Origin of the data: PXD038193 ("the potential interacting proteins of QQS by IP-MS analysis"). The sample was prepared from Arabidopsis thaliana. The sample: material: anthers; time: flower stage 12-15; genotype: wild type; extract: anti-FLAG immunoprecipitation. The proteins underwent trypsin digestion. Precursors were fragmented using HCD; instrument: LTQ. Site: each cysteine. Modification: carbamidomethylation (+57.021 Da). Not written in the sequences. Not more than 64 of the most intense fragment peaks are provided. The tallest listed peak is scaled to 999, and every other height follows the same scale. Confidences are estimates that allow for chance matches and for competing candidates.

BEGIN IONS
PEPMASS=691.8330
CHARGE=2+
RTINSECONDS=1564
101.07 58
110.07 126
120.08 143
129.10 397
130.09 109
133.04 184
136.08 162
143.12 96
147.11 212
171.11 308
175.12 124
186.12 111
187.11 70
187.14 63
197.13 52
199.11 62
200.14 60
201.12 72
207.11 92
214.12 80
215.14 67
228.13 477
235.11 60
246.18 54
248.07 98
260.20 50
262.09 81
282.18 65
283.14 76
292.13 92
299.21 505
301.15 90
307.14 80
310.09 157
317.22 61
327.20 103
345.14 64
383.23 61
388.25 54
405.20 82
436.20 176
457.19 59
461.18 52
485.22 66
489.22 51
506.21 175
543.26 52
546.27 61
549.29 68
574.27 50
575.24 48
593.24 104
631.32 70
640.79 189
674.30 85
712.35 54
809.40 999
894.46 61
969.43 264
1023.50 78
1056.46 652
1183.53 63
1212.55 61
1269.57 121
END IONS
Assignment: IGGVSCPYICTR
Assignment confidence: secure
Formula: C58H95N17O18S2
Precursor error: +2.3 ppm
Backbone bonds with an ion: 10 of 11
Neutral mass: 1381.651 Da
Peptide ends: one end was not made by the enzyme
Annotation: imm. C(cam) = 133.04 | imm. Y = 136.08 | a2 = 143.12 | b2 = 171.11 | y1 = 175.12 | int(VS) = 187.11 | a3 = 200.14 | int(GGV) = 214.12 | b3 = 228.13 | int(SC) = 248.07 | int(CT) = 262.09 | a4 = 299.21 | int(GGVS) = 301.15 | b4 = 327.20 | y6^2+ = 405.20 | y3 = 436.20 | y7^2+ = 485.22 | y4 = 549.29 | y5 = 712.35 | y6 = 809.40 | y7 = 969.43 | y8 = 1056.46 | y10 = 1212.55 | y11 = 1269.57